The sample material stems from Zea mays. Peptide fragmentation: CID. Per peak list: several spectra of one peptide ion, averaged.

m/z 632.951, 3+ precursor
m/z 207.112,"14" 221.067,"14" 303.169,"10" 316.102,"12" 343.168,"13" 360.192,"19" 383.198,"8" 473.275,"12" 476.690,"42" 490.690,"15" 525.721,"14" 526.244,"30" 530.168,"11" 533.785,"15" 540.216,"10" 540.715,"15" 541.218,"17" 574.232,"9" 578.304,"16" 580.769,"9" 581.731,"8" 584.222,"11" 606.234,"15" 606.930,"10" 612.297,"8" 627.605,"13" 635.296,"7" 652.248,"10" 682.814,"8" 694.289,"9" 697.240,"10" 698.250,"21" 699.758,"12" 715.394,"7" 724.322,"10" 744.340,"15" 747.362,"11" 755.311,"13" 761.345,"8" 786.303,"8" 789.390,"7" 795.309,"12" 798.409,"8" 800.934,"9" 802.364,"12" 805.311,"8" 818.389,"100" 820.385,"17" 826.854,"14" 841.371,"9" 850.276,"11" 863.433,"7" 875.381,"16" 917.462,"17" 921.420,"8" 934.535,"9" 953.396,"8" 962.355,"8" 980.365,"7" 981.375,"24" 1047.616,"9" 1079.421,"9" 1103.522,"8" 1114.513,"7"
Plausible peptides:
1) FDHHC(cam)PWVGQC(cam)IGQR [confident]
PTMs: carbamidomethylation on C5 and carbamidomethylation on C11
Formula: C82H117N27O22S2
Calculated mass: 1895.8308 Da
Share of listed intensity explained: 33%
Backbone bonds with an ion: 9 of 14
Order taken from the database: D2-C5, Q10-C11, Q14-R15
Peak annotations: 303.169 [y2+], 360.192 [y3+], 473.275 [y4+], 761.345 [y6+], 818.389 [y7+], 917.462 [y8+], 1103.522 [y9+], 875.381 [y14++], 697.240 [b5+], 980.365 [b7+], 490.690 [b7++], 1079.421 [b8+], 540.216 [b8++], 343.168 [y3-NH3+], 744.340 [y6-NH3+], 962.355 [b7-H2O+], 383.198 [int(PWV)]